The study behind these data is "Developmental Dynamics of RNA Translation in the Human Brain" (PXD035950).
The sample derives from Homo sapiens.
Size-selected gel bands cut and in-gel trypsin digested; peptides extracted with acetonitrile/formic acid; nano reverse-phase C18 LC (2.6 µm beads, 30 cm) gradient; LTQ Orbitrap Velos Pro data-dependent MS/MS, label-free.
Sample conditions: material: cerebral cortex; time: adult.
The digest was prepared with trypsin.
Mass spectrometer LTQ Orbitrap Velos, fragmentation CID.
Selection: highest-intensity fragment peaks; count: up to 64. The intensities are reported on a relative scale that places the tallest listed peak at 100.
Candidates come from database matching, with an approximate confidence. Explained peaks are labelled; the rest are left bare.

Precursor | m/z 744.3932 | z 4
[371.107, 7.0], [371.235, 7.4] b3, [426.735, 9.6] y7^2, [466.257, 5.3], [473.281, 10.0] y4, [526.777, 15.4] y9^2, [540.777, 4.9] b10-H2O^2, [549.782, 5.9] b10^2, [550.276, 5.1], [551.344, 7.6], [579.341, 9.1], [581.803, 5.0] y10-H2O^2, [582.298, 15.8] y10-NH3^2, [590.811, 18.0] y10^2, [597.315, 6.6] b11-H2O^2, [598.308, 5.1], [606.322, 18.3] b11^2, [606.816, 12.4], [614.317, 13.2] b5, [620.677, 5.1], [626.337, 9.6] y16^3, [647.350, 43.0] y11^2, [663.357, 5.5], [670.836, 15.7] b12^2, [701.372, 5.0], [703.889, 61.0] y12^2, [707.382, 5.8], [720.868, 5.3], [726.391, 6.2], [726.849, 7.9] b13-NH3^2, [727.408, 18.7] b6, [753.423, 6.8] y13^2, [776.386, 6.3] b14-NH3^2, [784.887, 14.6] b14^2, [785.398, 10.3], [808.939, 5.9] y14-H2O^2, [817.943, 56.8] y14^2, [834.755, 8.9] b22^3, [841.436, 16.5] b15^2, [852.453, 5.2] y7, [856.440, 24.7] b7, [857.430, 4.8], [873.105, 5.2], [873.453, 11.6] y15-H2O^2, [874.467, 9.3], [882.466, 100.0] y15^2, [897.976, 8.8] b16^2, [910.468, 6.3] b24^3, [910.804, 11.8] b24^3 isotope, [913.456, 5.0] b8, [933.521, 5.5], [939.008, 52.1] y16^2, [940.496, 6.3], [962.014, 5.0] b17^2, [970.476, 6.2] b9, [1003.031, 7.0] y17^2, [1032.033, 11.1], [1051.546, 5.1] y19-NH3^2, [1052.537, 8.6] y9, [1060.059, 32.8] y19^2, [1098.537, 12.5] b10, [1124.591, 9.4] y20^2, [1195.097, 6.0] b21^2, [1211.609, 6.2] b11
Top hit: KLEDQLQ[Deamidated]GGQLEEVILQAEHELNLAR (high)
Theoretical neutral mass: 2973.5407 Da | Error: +1.0 ppm | Bonds covered: 18 of 25 | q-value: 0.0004 | Protein: NADH dehydrogenase [ubiquinone] 1 alpha subcomplex subunit 5 (NDUFA5, Q16718) | Protein positions: 67-92 | Protein's organism: Homo sapiens | Order not shown by the fragments: K1-E3, D4-Q5, A18-E19, H20-E21, N23-L24, A25-R26